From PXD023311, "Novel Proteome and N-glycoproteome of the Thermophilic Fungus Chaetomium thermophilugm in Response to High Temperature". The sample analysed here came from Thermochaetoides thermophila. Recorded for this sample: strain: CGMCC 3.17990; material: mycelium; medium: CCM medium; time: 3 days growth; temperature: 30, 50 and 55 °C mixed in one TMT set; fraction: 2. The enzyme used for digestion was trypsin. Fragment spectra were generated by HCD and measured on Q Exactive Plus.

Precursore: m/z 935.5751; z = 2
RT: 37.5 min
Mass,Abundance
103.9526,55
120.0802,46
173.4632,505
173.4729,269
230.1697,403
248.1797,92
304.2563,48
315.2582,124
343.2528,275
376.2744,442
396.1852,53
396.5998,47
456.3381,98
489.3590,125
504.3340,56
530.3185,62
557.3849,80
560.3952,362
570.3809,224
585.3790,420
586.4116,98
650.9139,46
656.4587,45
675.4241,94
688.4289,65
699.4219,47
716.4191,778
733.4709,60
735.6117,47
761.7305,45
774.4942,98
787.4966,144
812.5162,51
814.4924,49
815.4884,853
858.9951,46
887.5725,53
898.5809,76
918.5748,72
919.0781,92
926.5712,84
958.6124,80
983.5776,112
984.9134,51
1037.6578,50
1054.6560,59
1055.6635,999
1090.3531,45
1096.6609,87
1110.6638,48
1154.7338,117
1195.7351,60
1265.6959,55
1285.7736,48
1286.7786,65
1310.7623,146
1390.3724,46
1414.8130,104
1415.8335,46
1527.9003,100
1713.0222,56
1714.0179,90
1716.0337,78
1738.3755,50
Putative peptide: [TMT6plex]-LLEMVPALVDAIK[TMT6plex], very high
PTMs: a TMT 6/10/11-plex tag on the N-terminus and a TMT 6/10/11-plex tag on K13; Formula: C81[13C]8H154N16[15N]2O22S; Monoisotopic mass: 1869.1415 Da; Mass error: -3.1 ppm; Backbone bonds with an ion: 12 of 12; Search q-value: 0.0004; Protein match: Cyclin dependent-like protein (CTHT_0002560, G0RZD3); Protein positions: 1514-1526; Species: Chaetomium thermophilum; Observed mass: 1869.136 Da
Labelled peaks:
whole tag	230.1697
a1	315.2582
b1	343.2528
y1	376.2744
b2	456.3381
y2	489.3590
a3	557.3849
y3	560.3952
b3	585.3790
y4	675.4241
a4	688.4289
b4	716.4191
y5	774.4942
a5	787.4966
b5	815.4884
y6	887.5725
parent-H2O^2	926.5712
y7	958.6124
b7	983.5776
y8-H2O	1037.6578
y8	1055.6635
b8	1096.6609
y9	1154.7338
b9	1195.7351
y10	1285.7736
y10 13C	1286.7786
b10	1310.7623
y11	1414.8130
y12	1527.9003